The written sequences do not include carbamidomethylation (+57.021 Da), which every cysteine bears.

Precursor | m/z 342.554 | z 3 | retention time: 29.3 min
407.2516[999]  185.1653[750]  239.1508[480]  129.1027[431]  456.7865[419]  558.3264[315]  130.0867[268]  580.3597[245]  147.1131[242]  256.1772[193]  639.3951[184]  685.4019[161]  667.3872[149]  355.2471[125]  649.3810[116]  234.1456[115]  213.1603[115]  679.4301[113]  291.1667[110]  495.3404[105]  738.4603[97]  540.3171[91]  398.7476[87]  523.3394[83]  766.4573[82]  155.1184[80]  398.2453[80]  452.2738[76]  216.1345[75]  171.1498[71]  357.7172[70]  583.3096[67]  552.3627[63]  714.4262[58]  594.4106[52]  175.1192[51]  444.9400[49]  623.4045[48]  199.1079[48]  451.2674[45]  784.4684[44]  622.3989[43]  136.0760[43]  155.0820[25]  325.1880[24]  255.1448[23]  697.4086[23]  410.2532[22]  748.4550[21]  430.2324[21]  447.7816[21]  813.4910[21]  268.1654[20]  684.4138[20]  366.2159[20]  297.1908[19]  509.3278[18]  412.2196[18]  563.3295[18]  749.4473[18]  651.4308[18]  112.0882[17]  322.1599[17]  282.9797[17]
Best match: LVVRPGLGSK (prob. 0.99)
Backbone bonds with an ion: 8 of 9
Precursor neutral mass: 1024.640 Da
Peaks accounted for:
407.2516[999] [y(8)^2]  185.1653[750] [a(2)]  239.1508[480] [unknown]  129.1027[431] [y(1)-H2O]  456.7865[419] [y(9)^2]  558.3264[315] [y(6)]  130.0867[268] [y(1)-NH3]  580.3597[245] [unknown]  147.1131[242] [y(1)]  256.1772[193] [internal VR]  639.3951[184] [unknown]  685.4019[161] [unknown]  667.3872[149] [unknown]  355.2471[125] [internal VVR]  649.3810[116] [unknown]  234.1456[115] [y(2)]  213.1603[115] [b(2)]  679.4301[113] [unknown]  291.1667[110] [y(3)]  495.3404[105] [unknown]  738.4603[97] [unknown]  540.3171[91] [y(6)-H2O]  398.7476[87] [unknown]  523.3394[83] [unknown]  766.4573[82] [unknown]  155.1184[80] [unknown]  398.2453[80] [y(8)-H2O^2]  452.2738[76] [unknown]  216.1345[75] [y(2)-H2O]  171.1498[71] [unknown]  357.7172[70] [y(7)^2]  583.3096[67] [unknown]  552.3627[63] [unknown]  714.4262[58] [y(7)]  594.4106[52] [a(6)]  175.1192[51] [unknown]  444.9400[49] [unknown]  623.4045[48] [unknown]  199.1079[48] [unknown]  451.2674[45] [unknown]  784.4684[44] [unknown]  622.3989[43] [b(6)]  136.0760[43] [unknown]  155.0820[25] [internal PG]  325.1880[24] [internal PGLG]  255.1448[23] [unknown]  697.4086[23] [unknown]  410.2532[22] [internal VRPG]  748.4550[21] [unknown]  430.2324[21] [unknown]  447.7816[21] [y(9)-H2O^2]  813.4910[21] [y(8)]  268.1654[20] [internal PGL]  684.4138[20] [unknown]  366.2159[20] [unknown]  297.1908[19] [unknown]  509.3278[18] [unknown]  412.2196[18] [internal PGLGS]  563.3295[18] [unknown]  749.4473[18] [unknown]  651.4308[18] [unknown]  112.0882[17] [imm. R-NH3]  322.1599[17] [unknown]  282.9797[17] [unknown]

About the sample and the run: Sampled organism(s): Homo sapiens. MS2 fragmentation method: HCD.